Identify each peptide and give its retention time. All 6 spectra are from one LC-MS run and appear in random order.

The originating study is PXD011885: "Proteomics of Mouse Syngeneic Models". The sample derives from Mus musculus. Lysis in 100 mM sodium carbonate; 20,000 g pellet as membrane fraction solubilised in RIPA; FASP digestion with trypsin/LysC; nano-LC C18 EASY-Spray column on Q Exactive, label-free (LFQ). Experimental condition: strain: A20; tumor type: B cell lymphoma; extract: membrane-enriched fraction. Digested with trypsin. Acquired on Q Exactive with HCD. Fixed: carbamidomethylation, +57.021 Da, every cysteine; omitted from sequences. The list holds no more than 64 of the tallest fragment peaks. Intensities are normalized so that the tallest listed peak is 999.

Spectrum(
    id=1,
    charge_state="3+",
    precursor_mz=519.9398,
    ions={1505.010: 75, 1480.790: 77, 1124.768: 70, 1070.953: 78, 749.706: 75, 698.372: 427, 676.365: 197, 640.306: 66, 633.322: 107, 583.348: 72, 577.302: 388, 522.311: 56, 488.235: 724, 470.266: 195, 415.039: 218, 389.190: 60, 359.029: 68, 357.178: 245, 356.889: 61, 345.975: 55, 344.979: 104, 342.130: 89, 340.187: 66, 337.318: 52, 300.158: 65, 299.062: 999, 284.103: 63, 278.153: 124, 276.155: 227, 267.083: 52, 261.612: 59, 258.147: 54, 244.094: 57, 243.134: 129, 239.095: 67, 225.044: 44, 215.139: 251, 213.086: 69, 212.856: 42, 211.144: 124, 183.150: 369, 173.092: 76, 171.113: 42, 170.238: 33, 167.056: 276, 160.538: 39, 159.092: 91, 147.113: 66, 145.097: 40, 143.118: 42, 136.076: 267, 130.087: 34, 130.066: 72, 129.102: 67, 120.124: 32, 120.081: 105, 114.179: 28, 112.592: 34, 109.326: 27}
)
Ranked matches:
* LEPIWNEVGLEMK (99%)
Fragment matches: 129.102 (y1-H2O), 130.087 (y1-NH3), 147.113 (y1), 159.092 (imm. W), 215.139 (a2), 243.134 (b2), 278.153 (y2), 340.187 (b3), 389.190 (y3-H2O), 577.302 (y5), 676.365 (y6)
Apparently also in the isolation window: LDQLIYIPLPDEK, 3+, precursor 519.63. Ions: 276.155 (y2), 357.178 (b3), 488.235 (y4), 583.348 (b5), 698.372 (y6)
RT (min): 112.1

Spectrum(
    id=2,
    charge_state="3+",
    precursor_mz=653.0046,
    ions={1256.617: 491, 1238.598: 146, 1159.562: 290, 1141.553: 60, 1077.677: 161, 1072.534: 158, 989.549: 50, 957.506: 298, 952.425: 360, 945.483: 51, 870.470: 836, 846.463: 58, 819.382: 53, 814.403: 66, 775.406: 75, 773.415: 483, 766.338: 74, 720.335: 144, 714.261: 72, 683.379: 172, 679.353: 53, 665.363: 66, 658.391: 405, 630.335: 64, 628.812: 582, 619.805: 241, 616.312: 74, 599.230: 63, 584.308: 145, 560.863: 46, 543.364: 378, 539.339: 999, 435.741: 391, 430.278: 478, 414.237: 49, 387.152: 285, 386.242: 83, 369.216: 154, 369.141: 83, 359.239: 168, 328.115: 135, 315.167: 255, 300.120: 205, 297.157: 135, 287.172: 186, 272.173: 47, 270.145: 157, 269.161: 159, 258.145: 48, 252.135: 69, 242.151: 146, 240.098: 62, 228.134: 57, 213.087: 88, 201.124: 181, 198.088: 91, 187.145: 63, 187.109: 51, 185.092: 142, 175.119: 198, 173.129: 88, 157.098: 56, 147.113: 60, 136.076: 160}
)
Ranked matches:
* GTGVVTSVPSDSPDDLAALR (99%)
Fragment matches: 157.098 (int GV), 173.129 (int VT-CO), 175.119 (y1), 185.092 (int PS), 187.109 (int SV), 198.088 (b3-H2O), 201.124 (int VT), 213.087 (int PD), 258.145 (int TGV), 287.172 (a4), 297.157 (b4-H2O), 300.120 (int PSD), 315.167 (b4), 328.115 (int PDD), 359.239 (y3), 386.242 (a5), 387.152 (int PSDS), 414.237 (b5), 430.278 (y4), 435.741 (y8(2+)), 543.364 (y5), 584.308 (b7-H2O), 599.230 (int PSDSPD), 619.805 (y12-H2O(2+)), 628.812 (y12(2+)), 658.391 (y6), 683.379 (b8-H2O), 773.415 (y7), 870.470 (y8), 957.506 (y9), 1072.534 (y10), 1141.553 (y11-H2O), 1159.562 (y11), 1238.598 (y12-H2O), 1256.617 (y12)
RT (min): 90.1

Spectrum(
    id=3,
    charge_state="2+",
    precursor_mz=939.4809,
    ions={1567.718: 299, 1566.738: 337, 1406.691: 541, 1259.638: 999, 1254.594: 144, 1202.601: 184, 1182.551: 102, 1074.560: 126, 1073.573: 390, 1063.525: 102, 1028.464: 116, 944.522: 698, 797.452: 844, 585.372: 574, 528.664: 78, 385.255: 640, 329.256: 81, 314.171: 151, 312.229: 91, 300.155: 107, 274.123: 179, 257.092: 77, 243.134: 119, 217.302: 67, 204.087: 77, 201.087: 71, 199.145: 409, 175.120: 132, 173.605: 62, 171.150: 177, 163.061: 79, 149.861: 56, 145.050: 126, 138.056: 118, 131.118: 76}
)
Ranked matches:
* VVLCFGEEFPDTVPLR (99%)
Fragment matches: 171.150 (a2), 175.120 (y1), 199.145 (b2), 274.123 (int LC), 312.229 (b3), 385.255 (y3), 585.372 (y5), 797.452 (y7), 944.522 (y8), 1073.573 (y9), 1202.601 (y10), 1259.638 (y11), 1406.691 (y12), 1566.738 (y13)
RT (min): 114.8

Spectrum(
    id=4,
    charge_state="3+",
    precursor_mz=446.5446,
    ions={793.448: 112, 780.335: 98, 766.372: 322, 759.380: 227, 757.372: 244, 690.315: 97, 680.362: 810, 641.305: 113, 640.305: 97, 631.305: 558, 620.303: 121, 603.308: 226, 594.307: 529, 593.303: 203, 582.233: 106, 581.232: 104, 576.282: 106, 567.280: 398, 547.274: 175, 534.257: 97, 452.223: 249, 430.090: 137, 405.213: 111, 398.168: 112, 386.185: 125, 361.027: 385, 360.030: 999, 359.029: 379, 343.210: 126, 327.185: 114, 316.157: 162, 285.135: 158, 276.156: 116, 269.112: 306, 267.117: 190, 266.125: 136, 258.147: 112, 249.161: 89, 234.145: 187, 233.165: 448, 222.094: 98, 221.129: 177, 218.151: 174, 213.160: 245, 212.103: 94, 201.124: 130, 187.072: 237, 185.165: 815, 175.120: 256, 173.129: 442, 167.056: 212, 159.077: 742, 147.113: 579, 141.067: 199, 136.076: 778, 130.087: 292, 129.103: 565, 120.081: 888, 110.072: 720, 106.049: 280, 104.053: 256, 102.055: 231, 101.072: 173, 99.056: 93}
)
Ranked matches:
* DATFHYGEQAAK (99%)
Fragment matches: 101.072 (imm. Q), 102.055 (imm. E), 110.072 (imm. H), 120.081 (imm. F), 129.103 (y1-H2O), 130.087 (y1-NH3), 136.076 (imm. Y), 147.113 (y1), 159.077 (a2), 187.072 (b2), 201.124 (y2-NH3), 218.151 (y2), 386.185 (int TFH), 452.223 (y8(2+)), 567.280 (y10-H2O(2+)), 576.282 (y10(2+)), 603.308 (y6), 766.372 (y7)
RT (min): 44.6

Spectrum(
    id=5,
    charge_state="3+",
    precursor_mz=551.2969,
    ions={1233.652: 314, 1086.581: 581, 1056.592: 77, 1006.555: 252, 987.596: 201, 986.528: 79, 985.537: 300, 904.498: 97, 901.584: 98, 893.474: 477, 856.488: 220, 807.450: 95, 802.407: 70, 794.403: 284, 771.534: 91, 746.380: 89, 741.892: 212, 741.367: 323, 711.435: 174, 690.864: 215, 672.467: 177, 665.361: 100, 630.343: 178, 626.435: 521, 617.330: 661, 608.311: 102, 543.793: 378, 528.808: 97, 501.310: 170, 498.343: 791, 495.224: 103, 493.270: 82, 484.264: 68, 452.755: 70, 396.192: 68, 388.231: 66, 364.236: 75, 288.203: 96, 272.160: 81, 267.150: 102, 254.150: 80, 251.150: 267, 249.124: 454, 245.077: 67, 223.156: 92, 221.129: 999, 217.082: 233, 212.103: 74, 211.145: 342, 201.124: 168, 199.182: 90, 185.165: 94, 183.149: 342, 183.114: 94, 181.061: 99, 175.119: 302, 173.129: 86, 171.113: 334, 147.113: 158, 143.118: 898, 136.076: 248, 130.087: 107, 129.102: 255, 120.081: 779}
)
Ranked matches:
* AVTFFTEDDKPLLR (99%)
Fragment matches: 120.081 (imm. F), 143.118 (a2), 171.113 (b2), 173.129 (int VT-CO), 175.119 (y1), 183.114 (int VT-H2O), 183.149 (int PL-CO), 201.124 (int VT), 211.145 (int PL), 217.082 (int ED-CO), 221.129 (int TF-CO), 245.077 (int ED), 249.124 (int TF), 254.150 (b3-H2O), 272.160 (b3), 288.203 (y2), 396.192 (int TFF), 484.264 (y8-H2O(2+)), 493.270 (y8(2+)), 498.343 (y4), 543.793 (y9(2+)), 617.330 (y10(2+)), 626.435 (y5), 690.864 (y11(2+)), 856.488 (y7), 985.537 (y8), 1086.581 (y9), 1233.652 (y10)
RT (min): 89.3

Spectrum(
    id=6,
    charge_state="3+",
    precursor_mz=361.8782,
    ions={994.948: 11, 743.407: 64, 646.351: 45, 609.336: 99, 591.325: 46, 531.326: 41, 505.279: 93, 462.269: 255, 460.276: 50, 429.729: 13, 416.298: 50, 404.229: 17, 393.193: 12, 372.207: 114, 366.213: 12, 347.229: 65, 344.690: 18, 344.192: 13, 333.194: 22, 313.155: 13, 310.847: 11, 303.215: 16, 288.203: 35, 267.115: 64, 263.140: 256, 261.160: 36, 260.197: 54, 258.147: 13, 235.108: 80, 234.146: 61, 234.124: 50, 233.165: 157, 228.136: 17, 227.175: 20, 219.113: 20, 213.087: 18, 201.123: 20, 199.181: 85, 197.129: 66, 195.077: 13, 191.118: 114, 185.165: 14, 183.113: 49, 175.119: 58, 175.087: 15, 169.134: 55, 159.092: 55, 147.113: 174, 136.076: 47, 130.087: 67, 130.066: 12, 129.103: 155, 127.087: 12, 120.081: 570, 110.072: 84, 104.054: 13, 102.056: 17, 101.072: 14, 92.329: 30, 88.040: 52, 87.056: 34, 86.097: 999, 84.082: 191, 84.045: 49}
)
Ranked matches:
* LLNPDDLRK (99%)
Fragment matches: 84.082 (imm. K-NH3), 86.097 (imm. L/I), 87.056 (imm. N), 88.040 (imm. D), 129.103 (y1-H2O), 130.087 (y1-NH3), 147.113 (y1), 199.181 (a2), 227.175 (b2), 303.215 (y2), 372.207 (y6(2+)), 416.298 (y3), 531.326 (y4), 646.351 (y5), 743.407 (y6)
RT (min): 53.9